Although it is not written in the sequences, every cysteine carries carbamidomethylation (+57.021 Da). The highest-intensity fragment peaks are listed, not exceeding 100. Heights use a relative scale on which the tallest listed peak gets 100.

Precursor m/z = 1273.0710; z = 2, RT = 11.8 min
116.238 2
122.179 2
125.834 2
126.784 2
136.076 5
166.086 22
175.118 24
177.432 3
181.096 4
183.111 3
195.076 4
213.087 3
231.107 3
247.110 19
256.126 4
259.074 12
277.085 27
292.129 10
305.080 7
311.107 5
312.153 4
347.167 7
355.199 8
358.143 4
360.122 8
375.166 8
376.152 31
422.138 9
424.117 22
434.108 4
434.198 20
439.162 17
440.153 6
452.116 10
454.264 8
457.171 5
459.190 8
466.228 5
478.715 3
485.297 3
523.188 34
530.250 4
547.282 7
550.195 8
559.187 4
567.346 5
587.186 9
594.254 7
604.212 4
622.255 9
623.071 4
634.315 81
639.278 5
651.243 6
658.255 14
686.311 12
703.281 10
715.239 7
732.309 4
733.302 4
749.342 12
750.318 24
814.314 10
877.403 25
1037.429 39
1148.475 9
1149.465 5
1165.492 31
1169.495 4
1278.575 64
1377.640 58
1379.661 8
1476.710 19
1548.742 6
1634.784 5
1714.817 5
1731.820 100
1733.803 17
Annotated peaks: 175.12 y1 +R; 347.17 y3 +GD; 434.20 y4 +S; 547.28 y5 +L; 634.32 y6 +S; 749.34 y7 +D; 877.40 y9 +GA; 1037.43 y10 +C; 1165.49 y11 +Q; 1278.58 y12 +L; 1377.64 y13 +V; 1476.71 y14 +V; 1634.78 y16 +SA; 1731.82 y17 +P; 247.11 b2 +VM[Oxidation]; 376.15 b3 +E; 523.19 b4 +M[Oxidation]; 814.31 b6 +YQ; 732.31 y7-NH3; 1714.82 y17-NH3; 183.11 b2-CH4SO; 312.15 b3-CH4SO; 358.14 b3-H2O; 459.19 b4-CH4SO; 622.26 b5-CH4SO; 256.13 internal PSA; 259.07 internal M[Oxidation]E-H2O; 277.09 internal M[Oxidation]E; 292.13 internal YQ; 311.11 internal M[Oxidation]Y; 355.20 internal PSAV; 424.12 internal M[Oxidation]EM[Oxidation]; 439.16 internal M[Oxidation]YQ; 454.26 internal PSAVV; 567.35 internal PSAVVL; 587.19 internal M[Oxidation]EM[Oxidation]Y; 136.08 immonium Y
Best hit: VM[Oxidation]EM[Oxidation]YQPSAVVLQCGADSLSGDR - 99%
Modifications: oxidation on M2 and oxidation on M4
Monoisotopic mass: 2544.1295 Da
Error: -0.8 ppm
Matched intensity: 73%
Bond coverage: 17 of 22
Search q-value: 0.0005
Measured neutral mass: 2544.127 Da
Stretches of unproven order: V1-M2, Y5-Q6, S8-A9, G15-A16, G21-D22

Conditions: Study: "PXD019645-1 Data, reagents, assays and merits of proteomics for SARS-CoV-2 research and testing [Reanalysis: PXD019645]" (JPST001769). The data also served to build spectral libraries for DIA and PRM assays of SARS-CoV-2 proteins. Proteins were proteolysed with trypsin. Run on Orbitrap Fusion Lumos.